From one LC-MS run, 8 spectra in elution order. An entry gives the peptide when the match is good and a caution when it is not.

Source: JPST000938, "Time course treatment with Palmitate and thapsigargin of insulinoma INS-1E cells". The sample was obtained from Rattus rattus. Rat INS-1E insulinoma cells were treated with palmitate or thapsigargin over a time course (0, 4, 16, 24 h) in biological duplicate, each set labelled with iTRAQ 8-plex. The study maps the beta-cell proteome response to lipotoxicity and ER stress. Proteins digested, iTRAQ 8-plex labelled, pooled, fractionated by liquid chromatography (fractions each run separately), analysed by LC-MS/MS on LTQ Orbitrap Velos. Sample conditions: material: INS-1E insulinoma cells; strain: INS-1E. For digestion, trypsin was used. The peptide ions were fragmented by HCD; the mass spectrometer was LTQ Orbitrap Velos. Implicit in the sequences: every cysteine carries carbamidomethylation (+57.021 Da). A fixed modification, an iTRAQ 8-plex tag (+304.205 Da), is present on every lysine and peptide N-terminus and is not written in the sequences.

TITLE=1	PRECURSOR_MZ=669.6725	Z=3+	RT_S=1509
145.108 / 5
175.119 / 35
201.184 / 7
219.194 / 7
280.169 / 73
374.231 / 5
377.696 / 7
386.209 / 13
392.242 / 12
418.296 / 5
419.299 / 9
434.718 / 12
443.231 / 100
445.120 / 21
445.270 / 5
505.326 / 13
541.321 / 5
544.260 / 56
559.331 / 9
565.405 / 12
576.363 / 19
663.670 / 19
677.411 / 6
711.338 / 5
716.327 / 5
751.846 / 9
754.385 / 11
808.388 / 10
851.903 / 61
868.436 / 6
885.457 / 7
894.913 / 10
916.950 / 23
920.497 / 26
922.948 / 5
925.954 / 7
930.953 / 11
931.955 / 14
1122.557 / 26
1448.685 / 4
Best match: SLATQDSDNPDLRDR (99%)
Marked peaks: y7++ at 443.231 | y4++ at 280.169 | y9++ at 544.260 | y1 at 175.119 | b8 at 1122.557 | b6 at 920.497 | b14++ at 916.950 | prec-H2O+++ at 663.670 | b3 at 576.363 | y6++ at 386.209 | b2 at 505.326 | b1 at 392.242 | y7-NH3++ at 434.718 | y6-NH3 at 754.385 | y14++ at 808.388 | y13++ at 751.846 | y4 at 559.331 | y7 at 885.457 | y6-NH3++ at 377.696 | b4 at 677.411 | y12++ at 716.327 | y4-H2O at 541.321 | b11 at 1448.685

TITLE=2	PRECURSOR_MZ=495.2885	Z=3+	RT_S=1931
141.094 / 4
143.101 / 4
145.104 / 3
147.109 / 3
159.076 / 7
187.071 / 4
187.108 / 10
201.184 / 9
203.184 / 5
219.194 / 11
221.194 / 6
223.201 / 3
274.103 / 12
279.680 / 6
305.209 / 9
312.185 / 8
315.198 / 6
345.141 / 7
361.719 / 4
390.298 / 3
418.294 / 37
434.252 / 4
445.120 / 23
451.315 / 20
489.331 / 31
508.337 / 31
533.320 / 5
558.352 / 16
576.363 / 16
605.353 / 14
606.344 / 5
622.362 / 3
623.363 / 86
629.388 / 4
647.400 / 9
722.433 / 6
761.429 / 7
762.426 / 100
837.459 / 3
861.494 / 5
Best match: LASADVN[Deamidated]GK (99%)
Marked peaks: b5 at 762.426 | y3 at 623.363 | b1 at 418.294 | b2 at 489.331 | y2 at 508.337 | y1 at 451.315 | b3 at 576.363 | b3-H2O at 558.352 | y3-H2O at 605.353 | internal-SAD at 274.103 | whole tag at 305.209 | b4 at 647.400 | y3++ at 312.185 | internal-AS at 159.076 | internal-ASAD at 345.141 | y4 at 722.433 | b6 at 861.494 | y4++ at 361.719 | b4-H2O at 629.388 | internal-AD at 187.071 | y5 at 837.459 | a1 at 390.298

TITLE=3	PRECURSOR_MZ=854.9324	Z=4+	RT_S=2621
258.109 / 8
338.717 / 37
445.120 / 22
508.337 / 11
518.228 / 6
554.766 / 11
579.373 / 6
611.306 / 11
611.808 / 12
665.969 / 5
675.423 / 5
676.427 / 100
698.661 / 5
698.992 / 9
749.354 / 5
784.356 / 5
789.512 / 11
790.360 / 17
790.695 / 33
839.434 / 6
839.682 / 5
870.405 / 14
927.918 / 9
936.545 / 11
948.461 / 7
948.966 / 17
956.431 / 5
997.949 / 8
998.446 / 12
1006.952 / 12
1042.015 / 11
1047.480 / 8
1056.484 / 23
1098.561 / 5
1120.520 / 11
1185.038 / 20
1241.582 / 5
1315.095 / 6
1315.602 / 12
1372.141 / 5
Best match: GGPPGQFHDNAN[Deamidated]GGQNGTVQEIM[Oxidation]IPAGK (70%) / GGPPGQFHDN[Deamidated]ANGGQNGTVQEIM[Oxidation]IPAGK (15%)
The site of the modification is ambiguous.
Marked peaks, taking the likeliest candidate: y4 at 676.427 | y4++ at 338.717 | b15++ at 870.405 | b18-NH3++ isotope at 998.446 | y5 at 789.512 | y6 at 936.545 | y2 at 508.337 | b19-NH3++ at 1047.480 | b18-NH3++ at 997.949 | internal-QE at 258.109 | internal-QEIM[Oxidation] at 518.228 | y3 at 579.373 | b12++ at 749.354

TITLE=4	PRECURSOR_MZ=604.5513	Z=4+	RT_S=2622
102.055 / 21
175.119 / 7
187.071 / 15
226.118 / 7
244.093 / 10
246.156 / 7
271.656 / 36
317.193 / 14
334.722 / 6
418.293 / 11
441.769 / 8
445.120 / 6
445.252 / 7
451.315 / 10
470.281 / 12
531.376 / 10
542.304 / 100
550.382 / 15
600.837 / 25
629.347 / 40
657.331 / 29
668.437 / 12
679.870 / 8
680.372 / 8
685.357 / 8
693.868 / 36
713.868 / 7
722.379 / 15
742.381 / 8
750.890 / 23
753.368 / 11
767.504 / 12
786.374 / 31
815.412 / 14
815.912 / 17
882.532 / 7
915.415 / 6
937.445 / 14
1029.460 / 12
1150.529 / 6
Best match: ILHVN[Deamidated]GFNGEGGEEDPQAAR (98%)
Marked peaks: y5 at 542.304 | b9++ at 629.347 | y5++ at 271.656 | b10++ at 693.868 | y7 at 786.374 | y6 at 657.331 | b8++ at 600.837 | b12++ at 750.890 | imm E at 102.055 | b13++ isotope at 815.912 | b11++ at 722.379 | internal-GE at 187.071 | b13++ at 815.412 | y3 at 317.193 | b15++ at 937.445 | b6++ at 470.281 | y10 at 1029.460 | b4 at 767.504 | b3 at 668.437 | b1 at 418.293 | b2 at 531.376 | internal-GEG at 244.093 | b12-NH3++ at 742.381 | b5++ at 441.769 | b10-NH3++ at 685.357 | y2 at 246.156 | b11-NH3++ at 713.868 | internal-PQ at 226.118 | b5 at 882.532 | y4 at 445.252 | y1 at 175.119 | b3++ at 334.722 | y8 at 915.415

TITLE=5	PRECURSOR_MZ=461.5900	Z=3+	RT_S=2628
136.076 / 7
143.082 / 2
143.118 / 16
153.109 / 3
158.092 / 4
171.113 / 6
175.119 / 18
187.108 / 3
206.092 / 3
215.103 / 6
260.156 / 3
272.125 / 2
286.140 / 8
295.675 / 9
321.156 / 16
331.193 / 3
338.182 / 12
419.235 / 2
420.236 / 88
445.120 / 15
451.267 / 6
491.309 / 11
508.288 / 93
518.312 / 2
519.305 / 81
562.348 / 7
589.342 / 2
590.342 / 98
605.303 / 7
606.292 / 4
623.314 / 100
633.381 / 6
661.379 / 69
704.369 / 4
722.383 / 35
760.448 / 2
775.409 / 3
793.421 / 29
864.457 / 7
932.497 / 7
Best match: DVAAVN[Deamidated]GLYR (99%)
Marked peaks: y5 at 623.314 | b3 at 590.342 | y4 at 508.288 | b1 at 420.236 | b2 at 519.305 | b4 at 661.379 | y6 at 722.383 | y7 at 793.421 | y1 at 175.119 | y2-NH3 at 321.156 | internal-VA-CO at 143.118 | y2 at 338.182 | a2 at 491.309 | internal-AVN[Deamidated] at 286.140 | y8 at 864.457 | imm Y at 136.076 | a3 at 562.348 | b7 at 932.497 | y3 at 451.267 | a4 at 633.381 | internal-VN[Deamidated] at 215.103 | internal-VA at 171.113 | y5-NH3 at 606.292 | y1-NH3 at 158.092 | internal-VN[Deamidated]-CO at 187.108 | internal-AA at 143.082 | internal-VN[Deamidated]G at 272.125 | b5 at 760.448

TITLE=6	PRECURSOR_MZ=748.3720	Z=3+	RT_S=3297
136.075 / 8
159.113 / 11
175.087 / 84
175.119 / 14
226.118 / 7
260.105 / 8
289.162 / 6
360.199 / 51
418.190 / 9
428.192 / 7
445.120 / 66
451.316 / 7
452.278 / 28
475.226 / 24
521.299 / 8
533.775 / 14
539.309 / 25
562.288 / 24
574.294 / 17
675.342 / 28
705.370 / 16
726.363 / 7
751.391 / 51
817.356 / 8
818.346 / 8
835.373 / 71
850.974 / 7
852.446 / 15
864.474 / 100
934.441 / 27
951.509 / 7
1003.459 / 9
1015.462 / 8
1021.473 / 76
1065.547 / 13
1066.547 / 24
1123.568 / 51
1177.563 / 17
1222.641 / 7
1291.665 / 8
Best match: FSPDLW[Oxidation]GVSVCTVDGQR (90%)
Marked peaks: b5 at 864.474 | y9 at 1021.473 | y7 at 835.373 | y3 at 360.199 | b7 at 1123.568 | b4 at 751.391 | y6 at 675.342 | b1 at 452.278 | y8 at 934.441 | b2 at 539.309 | y4 at 475.226 | b6 at 1066.547 | y5 at 574.294 | y11 at 1177.563 | y1 at 175.119 | y7++ at 418.190 | y9-H2O at 1003.459 | internal-W[Oxidation]G at 260.105 | b9-H2O at 1291.665 | y7-NH3 at 818.346 | b2-H2O at 521.299 | y7-H2O at 817.356 | b8 at 1222.641

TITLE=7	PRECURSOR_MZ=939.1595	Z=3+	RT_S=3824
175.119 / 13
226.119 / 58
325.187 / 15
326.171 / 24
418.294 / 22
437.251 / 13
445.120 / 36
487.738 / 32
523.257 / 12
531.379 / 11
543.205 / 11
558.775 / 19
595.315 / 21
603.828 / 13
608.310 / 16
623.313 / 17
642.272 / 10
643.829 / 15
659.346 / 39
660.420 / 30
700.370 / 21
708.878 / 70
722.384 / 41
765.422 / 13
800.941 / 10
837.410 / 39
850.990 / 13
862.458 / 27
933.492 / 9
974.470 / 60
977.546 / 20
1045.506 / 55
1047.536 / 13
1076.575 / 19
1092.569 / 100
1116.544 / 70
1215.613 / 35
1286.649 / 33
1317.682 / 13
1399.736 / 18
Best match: unknown

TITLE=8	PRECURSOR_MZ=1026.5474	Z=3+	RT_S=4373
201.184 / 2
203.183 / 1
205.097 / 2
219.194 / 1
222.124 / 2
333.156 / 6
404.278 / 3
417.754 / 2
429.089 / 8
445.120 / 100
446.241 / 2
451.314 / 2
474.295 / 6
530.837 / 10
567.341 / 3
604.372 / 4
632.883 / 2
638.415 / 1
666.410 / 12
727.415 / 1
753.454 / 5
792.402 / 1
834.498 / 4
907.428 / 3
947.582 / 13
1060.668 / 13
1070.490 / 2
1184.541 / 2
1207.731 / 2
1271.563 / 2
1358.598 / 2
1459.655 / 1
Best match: VYVPALIFGQLLTSSNYDD[Dehydrated]DEK (35%) / VYVPALIFGQLLTSSNYDDD[Dehydrated]EK (35%) / VYVPALIFGQLLTSSNYDDDE[Dehydrated]K (10%) / VYVPALIFGQLLTSSNYD[Dehydrated]DDEK (5%)
The site of the modification is ambiguous.
Marked peaks, taking the likeliest candidate: b7 at 1060.668 | b6 at 947.582 | b3 at 666.410 | internal-FGQ at 333.156 | b5 at 834.498 | b2 at 567.341 | b1 at 404.278 | y5 at 907.428 | y6 at 1070.490 | y8 at 1271.563 | y7 at 1184.541 | internal-IFGQ at 446.241 | y1 at 451.314 | y9 at 1358.598 | b8 at 1207.731 | y4 at 792.402 | y10 at 1459.655 | a3 at 638.415